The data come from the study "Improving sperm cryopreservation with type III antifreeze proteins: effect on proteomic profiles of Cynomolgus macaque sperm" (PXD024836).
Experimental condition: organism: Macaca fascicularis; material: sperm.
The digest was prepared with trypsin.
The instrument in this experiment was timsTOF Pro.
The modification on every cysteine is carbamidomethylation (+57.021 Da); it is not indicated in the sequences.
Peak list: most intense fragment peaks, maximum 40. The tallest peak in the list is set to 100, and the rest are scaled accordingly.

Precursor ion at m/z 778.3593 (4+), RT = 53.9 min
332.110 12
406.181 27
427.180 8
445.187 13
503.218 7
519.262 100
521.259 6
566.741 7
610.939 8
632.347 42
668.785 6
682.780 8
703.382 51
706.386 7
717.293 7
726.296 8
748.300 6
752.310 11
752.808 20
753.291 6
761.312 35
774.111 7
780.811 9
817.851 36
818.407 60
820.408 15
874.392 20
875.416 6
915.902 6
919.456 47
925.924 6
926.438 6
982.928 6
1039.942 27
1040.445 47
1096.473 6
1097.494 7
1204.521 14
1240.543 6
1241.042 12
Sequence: LQENNHCHVACSALITDDLTDAIICAR - fairly confident, 90%
Molecular formula: C127H208N40O45S3 | Theoretical neutral mass: 3109.4379 Da | Precursor mass error: -9.6 ppm | Explained intensity: 77% | Backbone bonds with an ion: 11 of 26 | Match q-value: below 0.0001
Annotation: 406.181 (y3), 445.187 (int(ITDD)), 519.262 (y4), 566.741 (b9++), 632.347 (y5), 703.382 (y6), 752.310 (b13-H2O++), 752.808 (b13-H2O++ iso1), 761.312 (b13++), 817.851 (b14++), 818.407 (y7), 874.392 (b15++), 915.902 (b16-H2O++), 919.456 (y8), 1039.942 (b18++), 1040.445 (b18++ iso1), 1096.473 (b19++), 1204.521 (b21++)